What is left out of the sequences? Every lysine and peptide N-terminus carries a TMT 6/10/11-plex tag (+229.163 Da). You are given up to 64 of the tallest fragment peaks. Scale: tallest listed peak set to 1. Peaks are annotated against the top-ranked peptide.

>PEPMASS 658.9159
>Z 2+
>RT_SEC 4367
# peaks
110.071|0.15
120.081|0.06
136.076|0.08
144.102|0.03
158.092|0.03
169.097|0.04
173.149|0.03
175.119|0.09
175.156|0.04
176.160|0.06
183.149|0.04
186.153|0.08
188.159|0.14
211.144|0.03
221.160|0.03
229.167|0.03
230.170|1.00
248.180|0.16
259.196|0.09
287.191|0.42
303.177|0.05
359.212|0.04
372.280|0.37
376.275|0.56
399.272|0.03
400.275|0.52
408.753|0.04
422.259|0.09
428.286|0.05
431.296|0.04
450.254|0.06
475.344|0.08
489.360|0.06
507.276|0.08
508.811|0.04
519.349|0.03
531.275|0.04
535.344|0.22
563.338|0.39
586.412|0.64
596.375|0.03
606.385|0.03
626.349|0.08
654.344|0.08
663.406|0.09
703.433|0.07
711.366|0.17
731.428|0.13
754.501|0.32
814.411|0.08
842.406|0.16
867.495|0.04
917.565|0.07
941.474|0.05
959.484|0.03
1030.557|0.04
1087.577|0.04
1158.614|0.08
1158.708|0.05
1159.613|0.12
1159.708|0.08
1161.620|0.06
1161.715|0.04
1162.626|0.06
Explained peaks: 376.275 (y1 +K) | 489.360 (y2 +L) | 586.412 (y3 +P) | 754.501 (y5 +PA) | 917.565 (y6 +Y) | 287.191 (b1 +G) | 400.275 (b2 +L) | 563.338 (b3 +Y) | 731.428 (b5 +PA) | 259.196 (a1) | 372.280 (a2) | 535.344 (a3) | 703.433 (a5) | 169.097 (internal PA) | 183.149 (internal PL-CO) | 211.144 (internal PL) | 136.076 (imm Y) | 230.170 (whole tag)
Likeliest peptide: GLYPAPLK
Assignment confidence: very high, 99%
Modifications: only the fixed ones | Molecular formula: C58[13C]8H107N11[15N]2O14 | Intensity explained: 63% | Cleavages seen: 6 of 7 | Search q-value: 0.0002 | Protein: Trifunctional enzyme subunit alpha, mitochondrial (HADHA, F6TVY8) | Residues: 302-309 | Species: Equus caballus | Precursor neutral mass: 1315.817 Da | Residues the ladder does not order: P4-A5
Likely interfering peptide: GYGFGMVK (2+, m/z 658.87): 450.254 (b2) | 475.344 (y2) | 507.276 (b3) | 606.385 (y3) | 654.344 (b4) | 663.406 (y4) | 711.366 (b5) | 842.406 (b6) | 867.495 (y6) | 941.474 (b7) | 1030.557 (y7)

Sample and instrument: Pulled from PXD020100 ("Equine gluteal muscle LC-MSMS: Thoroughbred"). Sample species: Equus caballus. The sample: strain: Thoroughbred; material: gluteus medius muscle; mixed groups: 5 RER-susceptible and 5 control horses in one TMT11 multiplex. The proteins were cleaved with trypsin. What were the spectra measured on? Q Exactive HF.